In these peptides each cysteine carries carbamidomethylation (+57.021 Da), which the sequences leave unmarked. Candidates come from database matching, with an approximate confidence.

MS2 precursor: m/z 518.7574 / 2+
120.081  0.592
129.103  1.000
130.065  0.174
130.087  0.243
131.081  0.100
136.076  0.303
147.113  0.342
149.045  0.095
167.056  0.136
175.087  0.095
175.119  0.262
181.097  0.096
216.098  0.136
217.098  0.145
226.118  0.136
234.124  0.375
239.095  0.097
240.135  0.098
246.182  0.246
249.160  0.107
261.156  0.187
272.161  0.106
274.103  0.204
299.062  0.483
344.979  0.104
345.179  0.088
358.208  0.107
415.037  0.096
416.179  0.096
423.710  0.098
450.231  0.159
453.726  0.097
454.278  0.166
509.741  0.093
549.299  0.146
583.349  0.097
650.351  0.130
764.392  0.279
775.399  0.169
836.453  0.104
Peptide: NFSQEAVNK
Confidence: 90%
PTMs: none; Mass error: +1.7 ppm; Cleavages seen: 3 of 8; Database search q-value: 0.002; Observed mass: 1035.500 Da; Residues the ladder does not order: N1-F2, S3-V7
Fragment ions: 147.113 y1 | 261.156 y2 | 775.399 y7 | 129.103 y1-H2O | 130.087 y1-NH3 | 234.124 a2 | 416.179 SQEA internal | 120.081 immonium F

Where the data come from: Sample conditions: organism: Clostridium kluyveri-dominated enrichment culture; material: cell pellet; medium: mineral medium. Proteins were subjected to digestion with trypsin. Run on Q Exactive, fragmented with HCD.